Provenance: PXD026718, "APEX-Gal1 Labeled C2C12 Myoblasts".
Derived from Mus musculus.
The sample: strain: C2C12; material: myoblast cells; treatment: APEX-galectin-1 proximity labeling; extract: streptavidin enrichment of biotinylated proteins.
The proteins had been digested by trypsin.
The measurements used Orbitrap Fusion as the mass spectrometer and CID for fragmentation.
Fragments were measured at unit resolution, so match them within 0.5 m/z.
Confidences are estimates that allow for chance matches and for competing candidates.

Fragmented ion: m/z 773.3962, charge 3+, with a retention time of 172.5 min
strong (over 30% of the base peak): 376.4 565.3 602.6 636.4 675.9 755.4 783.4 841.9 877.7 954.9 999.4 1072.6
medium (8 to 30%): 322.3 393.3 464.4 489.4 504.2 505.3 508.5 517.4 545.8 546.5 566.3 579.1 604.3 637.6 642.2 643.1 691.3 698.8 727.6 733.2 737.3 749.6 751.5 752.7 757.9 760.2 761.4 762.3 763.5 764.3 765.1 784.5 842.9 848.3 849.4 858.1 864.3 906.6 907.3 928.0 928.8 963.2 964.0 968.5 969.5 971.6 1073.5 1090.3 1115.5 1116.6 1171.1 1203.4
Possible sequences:
1. (+229.16)-GYDPSVNAGIFNAFATAAFR, almost certain
Chemical formula: C104[13C]4H157N26[15N]O30 | Precursor mass error: -1.1 ppm | Bonds covered: 8 of 19 | Taxon: Mus musculus | Order taken from the database: G1-I10, N12-A13, A15-T16
Fragment annotation:
* 322.3 = y2+
* 393.3 = y3+
* 464.4 = y4+
* 565.3 = y5+ or b3+
* 602.6 = b10++
* 636.4 = y6+
* 675.9 = b11++
* 783.4 = y7+
* 784.5 = y7+ 13C
* 841.9 = b14++
* 877.7 = y17++ or b15++
* 928.0 = b16++
* 964.0 = b17++
* 968.5 = y9+
* 969.5 = y9+ 13C
* 999.4 = b18++
* 1072.6 = b19++
* 1115.5 = y10+